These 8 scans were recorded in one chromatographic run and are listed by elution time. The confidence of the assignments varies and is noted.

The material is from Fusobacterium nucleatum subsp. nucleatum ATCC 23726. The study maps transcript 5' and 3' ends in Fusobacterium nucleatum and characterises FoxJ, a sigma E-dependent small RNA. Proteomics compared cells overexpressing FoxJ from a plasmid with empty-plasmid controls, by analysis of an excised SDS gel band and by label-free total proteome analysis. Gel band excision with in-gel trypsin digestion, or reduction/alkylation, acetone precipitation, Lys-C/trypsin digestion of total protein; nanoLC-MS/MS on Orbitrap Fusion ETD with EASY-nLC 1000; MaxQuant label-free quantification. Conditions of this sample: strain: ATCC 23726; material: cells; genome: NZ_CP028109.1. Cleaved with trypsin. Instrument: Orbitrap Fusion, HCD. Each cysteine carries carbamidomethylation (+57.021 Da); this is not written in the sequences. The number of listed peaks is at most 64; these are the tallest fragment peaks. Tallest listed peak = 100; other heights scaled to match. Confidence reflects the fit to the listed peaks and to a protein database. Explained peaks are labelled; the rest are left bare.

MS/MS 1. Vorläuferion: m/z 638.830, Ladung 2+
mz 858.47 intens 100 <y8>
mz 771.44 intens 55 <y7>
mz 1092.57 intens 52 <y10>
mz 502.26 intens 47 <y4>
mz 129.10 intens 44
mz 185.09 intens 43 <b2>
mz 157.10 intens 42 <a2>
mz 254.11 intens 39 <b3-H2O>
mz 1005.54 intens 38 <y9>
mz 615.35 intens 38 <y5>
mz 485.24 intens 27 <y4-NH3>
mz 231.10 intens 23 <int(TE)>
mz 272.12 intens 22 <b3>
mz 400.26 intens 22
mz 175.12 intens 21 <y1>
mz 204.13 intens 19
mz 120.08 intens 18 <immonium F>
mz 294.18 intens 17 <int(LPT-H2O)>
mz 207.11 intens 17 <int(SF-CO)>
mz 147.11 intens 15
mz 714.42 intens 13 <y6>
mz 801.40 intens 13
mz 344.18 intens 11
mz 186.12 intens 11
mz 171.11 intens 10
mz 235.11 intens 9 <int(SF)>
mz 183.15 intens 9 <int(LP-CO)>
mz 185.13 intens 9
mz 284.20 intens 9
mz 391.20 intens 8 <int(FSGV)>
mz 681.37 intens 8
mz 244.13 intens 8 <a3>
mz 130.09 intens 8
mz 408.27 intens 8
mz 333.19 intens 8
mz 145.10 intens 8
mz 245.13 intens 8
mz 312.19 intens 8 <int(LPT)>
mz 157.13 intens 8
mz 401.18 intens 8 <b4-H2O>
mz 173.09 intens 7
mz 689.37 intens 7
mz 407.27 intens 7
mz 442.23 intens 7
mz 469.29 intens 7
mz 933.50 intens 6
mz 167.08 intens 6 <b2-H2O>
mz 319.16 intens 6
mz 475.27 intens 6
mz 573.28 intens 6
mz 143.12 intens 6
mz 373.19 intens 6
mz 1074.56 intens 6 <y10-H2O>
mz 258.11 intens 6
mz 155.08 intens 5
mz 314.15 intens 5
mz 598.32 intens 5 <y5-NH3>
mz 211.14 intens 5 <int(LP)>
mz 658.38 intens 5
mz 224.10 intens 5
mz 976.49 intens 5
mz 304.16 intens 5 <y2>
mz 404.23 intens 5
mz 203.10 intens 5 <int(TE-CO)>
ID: SPSFSGVLPTER
ID confidence: very high
Modified residues: none | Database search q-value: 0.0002 | Observed mass: 1275.645 Da | Order not shown by the fragments: S1-P2, P9-T10

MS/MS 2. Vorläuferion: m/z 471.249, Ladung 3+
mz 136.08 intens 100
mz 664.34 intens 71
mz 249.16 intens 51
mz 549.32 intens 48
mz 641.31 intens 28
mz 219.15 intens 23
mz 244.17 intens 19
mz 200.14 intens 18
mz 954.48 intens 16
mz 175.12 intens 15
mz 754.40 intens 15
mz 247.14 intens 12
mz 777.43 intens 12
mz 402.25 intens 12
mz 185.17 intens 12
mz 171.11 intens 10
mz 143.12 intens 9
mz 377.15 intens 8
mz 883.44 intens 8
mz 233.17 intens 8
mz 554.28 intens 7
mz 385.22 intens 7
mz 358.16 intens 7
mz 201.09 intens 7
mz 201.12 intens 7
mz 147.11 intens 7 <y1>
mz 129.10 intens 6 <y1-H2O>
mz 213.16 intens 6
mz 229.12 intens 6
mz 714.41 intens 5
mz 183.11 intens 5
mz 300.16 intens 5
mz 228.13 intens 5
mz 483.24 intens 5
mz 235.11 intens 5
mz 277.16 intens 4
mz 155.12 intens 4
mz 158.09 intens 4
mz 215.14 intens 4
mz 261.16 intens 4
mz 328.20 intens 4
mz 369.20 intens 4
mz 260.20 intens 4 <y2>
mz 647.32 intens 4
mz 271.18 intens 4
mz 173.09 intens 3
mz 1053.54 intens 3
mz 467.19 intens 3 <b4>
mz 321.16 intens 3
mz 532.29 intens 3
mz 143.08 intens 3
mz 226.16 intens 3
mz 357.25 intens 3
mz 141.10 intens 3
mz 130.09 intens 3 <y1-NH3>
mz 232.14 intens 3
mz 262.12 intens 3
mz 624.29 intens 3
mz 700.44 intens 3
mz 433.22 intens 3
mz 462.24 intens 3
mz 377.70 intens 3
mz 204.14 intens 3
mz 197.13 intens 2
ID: HAEELAMEAGLLK
ID confidence: low
Observed mass: 1410.725 Da
Probable second peptide in the scan: YIDFGGIR (2+), giving y1 175.12, b2 277.16, y4 402.25, y5 549.32, y6 664.34, y7 777.43

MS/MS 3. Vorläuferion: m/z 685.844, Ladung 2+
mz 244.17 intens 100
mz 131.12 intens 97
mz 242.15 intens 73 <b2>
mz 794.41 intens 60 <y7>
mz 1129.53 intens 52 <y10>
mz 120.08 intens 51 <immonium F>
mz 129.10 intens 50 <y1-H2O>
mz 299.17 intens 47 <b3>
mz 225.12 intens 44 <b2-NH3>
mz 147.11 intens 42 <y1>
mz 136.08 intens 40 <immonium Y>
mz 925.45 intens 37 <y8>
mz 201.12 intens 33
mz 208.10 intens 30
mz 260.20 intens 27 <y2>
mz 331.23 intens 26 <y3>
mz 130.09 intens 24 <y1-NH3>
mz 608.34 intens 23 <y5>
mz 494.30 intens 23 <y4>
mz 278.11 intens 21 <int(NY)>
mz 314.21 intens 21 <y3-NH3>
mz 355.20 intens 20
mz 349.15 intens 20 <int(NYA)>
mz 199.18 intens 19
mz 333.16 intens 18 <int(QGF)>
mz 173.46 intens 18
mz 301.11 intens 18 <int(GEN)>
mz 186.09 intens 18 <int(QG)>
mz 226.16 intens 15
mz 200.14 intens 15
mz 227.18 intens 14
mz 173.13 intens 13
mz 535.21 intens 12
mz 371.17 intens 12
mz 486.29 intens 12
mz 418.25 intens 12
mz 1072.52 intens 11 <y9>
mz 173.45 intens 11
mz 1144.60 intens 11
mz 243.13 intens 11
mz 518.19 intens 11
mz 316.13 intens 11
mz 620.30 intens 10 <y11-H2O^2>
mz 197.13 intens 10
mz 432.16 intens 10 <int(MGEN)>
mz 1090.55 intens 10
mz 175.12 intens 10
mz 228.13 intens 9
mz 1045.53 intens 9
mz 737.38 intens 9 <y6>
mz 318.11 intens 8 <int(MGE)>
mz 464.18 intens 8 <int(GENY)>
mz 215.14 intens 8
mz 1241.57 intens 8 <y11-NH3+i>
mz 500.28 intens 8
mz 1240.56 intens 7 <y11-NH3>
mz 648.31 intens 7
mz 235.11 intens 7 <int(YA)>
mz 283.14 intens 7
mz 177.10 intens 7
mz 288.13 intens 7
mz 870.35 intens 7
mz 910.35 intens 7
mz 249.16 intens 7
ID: LQGFMGENYALK
ID confidence: very high
Modified residues: none | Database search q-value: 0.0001 | Observed mass: 1369.673 Da | Order not shown by the fragments: L1-Q2

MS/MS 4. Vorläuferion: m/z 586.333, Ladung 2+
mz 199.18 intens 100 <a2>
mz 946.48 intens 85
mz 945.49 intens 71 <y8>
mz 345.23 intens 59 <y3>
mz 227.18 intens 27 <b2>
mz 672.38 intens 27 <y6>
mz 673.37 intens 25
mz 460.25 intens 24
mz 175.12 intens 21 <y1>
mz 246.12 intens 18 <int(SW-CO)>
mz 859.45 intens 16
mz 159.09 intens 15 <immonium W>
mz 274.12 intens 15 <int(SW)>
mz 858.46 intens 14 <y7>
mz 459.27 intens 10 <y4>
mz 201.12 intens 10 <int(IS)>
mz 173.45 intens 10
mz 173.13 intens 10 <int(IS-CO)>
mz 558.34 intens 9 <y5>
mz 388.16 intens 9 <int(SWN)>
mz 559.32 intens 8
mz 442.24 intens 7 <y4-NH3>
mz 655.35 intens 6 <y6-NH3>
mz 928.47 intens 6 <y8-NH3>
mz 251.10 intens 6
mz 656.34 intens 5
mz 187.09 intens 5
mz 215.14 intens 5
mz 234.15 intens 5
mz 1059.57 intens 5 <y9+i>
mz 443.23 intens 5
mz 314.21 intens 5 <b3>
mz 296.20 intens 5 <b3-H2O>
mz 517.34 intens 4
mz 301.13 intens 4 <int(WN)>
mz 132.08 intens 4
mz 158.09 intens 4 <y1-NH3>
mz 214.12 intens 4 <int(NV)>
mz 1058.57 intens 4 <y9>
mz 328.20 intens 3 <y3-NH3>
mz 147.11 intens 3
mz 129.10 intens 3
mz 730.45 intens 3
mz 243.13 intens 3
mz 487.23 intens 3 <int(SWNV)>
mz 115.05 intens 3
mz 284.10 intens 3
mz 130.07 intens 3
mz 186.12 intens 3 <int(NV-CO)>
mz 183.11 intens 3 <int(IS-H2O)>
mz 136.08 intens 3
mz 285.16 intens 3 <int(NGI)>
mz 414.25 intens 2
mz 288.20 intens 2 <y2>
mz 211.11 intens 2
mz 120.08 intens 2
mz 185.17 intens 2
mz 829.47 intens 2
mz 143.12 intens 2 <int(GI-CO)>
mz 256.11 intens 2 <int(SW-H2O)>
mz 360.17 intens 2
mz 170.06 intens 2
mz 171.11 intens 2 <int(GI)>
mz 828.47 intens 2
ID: LISWNVNGIR
ID confidence: very high
Modified residues: none | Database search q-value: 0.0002 | Observed mass: 1170.651 Da | Order not shown by the fragments: none

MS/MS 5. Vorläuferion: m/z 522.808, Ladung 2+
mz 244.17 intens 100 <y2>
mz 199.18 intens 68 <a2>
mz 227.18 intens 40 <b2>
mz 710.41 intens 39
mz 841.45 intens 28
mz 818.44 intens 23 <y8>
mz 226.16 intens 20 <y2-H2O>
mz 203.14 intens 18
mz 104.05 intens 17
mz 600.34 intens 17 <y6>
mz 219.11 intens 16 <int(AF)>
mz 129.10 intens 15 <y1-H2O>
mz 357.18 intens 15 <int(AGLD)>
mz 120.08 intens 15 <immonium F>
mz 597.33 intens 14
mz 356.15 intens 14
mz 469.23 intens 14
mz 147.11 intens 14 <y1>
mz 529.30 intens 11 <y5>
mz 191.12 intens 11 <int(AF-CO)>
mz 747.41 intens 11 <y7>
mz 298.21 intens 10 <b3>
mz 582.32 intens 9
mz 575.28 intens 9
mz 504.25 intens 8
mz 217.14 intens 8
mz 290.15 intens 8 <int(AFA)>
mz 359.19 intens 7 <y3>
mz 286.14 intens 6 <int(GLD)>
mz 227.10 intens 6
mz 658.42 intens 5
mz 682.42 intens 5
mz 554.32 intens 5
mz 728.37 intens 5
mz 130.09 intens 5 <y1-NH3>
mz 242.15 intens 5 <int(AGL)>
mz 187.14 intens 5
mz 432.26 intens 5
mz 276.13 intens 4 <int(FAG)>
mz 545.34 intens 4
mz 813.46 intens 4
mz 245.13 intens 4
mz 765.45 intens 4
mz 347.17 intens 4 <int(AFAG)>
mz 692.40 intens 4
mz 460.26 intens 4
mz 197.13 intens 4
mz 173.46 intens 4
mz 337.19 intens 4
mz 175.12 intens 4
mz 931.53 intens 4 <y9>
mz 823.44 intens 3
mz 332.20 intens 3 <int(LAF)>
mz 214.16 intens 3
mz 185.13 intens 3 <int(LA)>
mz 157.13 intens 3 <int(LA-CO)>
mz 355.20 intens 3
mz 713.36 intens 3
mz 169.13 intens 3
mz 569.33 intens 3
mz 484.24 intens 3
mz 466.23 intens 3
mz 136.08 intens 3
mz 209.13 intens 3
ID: LLAFAGLDPK
ID confidence: very high
Modified residues: none | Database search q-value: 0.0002 | Observed mass: 1043.601 Da | Order not shown by the fragments: G6-L7

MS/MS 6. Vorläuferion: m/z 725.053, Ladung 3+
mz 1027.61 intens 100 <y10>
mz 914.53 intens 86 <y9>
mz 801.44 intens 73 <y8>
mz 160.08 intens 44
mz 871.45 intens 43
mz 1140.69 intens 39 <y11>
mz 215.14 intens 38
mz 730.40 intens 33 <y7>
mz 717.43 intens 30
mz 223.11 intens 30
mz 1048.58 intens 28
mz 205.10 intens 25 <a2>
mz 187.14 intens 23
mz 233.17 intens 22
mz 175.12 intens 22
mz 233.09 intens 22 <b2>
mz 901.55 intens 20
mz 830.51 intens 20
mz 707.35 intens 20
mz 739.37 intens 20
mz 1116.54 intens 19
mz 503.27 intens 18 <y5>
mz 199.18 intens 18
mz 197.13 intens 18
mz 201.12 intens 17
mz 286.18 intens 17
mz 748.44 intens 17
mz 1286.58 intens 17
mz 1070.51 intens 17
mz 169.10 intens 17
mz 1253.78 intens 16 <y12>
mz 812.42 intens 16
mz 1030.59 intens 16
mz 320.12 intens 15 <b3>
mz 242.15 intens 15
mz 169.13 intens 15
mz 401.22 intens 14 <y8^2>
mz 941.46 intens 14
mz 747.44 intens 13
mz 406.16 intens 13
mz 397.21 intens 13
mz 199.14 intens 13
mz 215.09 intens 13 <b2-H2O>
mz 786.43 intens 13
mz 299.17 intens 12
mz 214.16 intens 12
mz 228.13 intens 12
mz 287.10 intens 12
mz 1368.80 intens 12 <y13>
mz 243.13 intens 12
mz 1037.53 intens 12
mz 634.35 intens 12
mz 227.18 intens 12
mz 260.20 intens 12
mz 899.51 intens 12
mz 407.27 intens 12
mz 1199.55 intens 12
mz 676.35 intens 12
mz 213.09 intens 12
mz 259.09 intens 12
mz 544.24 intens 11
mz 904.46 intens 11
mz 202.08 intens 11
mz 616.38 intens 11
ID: MTSGLNNSDLIILAARPAMGK
ID confidence: very high
Modified residues: none | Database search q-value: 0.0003 | Observed mass: 2172.137 Da | Order not shown by the fragments: M1-T2, G4-S8, A15-R16, P17-K21

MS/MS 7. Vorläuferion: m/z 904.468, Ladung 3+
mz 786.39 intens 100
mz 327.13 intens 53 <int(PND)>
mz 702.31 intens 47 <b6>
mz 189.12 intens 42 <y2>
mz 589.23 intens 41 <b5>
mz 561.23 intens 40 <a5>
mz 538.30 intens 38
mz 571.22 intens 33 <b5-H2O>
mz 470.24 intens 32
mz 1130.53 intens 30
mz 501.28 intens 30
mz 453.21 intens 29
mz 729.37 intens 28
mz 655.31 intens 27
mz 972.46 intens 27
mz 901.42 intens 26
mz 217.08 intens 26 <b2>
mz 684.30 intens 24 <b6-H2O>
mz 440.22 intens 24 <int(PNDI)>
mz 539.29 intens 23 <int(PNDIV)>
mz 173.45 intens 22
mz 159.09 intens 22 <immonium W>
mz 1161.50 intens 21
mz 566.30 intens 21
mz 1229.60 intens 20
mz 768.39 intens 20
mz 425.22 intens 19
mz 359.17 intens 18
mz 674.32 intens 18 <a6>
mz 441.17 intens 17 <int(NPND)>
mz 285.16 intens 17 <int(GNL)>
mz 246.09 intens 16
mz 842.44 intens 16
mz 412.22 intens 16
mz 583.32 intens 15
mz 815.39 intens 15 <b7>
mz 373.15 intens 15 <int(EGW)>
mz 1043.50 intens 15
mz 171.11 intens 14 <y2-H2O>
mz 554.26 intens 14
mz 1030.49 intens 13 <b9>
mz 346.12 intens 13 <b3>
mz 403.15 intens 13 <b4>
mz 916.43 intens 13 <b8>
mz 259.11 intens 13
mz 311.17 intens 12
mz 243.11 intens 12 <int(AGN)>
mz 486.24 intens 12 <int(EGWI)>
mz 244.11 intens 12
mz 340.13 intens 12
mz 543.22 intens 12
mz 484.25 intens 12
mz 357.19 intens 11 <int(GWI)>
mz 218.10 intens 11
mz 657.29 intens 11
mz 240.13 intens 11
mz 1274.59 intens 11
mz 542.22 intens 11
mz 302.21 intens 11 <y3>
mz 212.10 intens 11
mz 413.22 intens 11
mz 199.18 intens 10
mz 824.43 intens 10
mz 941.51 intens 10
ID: SEEGWIITNPNDIVSATLGGAGNLIGL
ID confidence: high
Modified residues: none | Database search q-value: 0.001 | Observed mass: 2710.382 Da | Order not shown by the fragments: S1-E2, P10-L24, G26-L27

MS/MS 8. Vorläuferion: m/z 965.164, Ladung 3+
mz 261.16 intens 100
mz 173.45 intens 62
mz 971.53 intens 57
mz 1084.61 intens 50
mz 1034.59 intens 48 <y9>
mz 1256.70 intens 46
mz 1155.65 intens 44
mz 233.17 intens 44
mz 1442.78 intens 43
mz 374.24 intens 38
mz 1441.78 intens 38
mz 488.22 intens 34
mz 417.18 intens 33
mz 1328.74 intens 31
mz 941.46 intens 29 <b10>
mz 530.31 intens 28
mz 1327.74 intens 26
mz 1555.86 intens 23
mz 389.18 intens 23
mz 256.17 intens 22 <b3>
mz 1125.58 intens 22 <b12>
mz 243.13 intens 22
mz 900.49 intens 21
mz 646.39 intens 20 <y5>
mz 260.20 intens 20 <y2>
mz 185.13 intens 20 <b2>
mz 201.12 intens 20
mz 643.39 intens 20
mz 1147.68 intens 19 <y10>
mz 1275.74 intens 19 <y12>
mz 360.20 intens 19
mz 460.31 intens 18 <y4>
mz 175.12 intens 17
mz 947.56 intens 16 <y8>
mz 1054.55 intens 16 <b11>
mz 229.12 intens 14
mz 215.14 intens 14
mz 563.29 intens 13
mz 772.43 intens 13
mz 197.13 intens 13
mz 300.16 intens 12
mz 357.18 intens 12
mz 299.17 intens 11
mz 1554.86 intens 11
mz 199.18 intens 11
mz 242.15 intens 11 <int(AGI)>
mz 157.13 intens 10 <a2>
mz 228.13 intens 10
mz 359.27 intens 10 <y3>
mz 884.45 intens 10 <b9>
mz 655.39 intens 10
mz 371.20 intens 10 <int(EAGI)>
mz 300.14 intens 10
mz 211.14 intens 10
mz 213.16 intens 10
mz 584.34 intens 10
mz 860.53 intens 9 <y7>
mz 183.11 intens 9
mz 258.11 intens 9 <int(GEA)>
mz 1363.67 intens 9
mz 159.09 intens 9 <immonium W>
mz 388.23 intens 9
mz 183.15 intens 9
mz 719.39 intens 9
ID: IAALEEGEAGIAMSSGMGAISSTLWTVLK
ID confidence: very high
Modified residues: none | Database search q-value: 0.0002 | Observed mass: 2892.470 Da | Order not shown by the fragments: I1-A2, L4-A9, M13-M17, G18-A19, T23-L24, L28-K29